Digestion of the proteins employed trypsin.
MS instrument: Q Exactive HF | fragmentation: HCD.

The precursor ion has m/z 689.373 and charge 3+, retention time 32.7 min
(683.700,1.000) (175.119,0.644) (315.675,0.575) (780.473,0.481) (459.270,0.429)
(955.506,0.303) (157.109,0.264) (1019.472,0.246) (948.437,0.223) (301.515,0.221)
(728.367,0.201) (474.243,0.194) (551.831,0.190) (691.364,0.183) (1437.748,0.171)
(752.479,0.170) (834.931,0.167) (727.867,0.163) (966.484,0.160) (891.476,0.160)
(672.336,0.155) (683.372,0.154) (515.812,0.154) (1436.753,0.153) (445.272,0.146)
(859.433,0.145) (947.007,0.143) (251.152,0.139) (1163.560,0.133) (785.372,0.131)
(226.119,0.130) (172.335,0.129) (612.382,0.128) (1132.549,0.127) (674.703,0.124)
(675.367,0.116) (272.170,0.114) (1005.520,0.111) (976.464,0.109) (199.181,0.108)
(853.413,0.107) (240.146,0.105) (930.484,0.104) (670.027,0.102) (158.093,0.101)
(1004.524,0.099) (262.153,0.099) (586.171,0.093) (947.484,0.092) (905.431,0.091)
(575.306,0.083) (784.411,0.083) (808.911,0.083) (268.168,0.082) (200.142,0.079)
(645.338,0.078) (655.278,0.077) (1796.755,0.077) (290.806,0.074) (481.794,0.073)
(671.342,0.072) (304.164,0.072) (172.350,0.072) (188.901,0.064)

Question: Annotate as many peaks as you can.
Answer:
y1 175.119
y6 474.243
y7++ 315.675
y15++ 727.867
y16++ 784.411
y17++ 834.931
y18++ 891.476
y19++ 955.506
b5 612.382
b7 780.473
b8++ 459.270
b9++ 515.812
y1-H2O 157.109
y1-NH3 158.093
y9-NH3 785.372
y10-NH3 948.437
y11-NH3 1019.472
y12-NH3 1132.549
a7 752.479
precursor-H2O+++ 683.372
precursor-NH3+++ 683.700
int(HL) 251.152
y15++ M+1 728.367

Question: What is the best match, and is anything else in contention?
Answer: RQLTIPAHLAYGDRGAGGGR
Confidence: near certain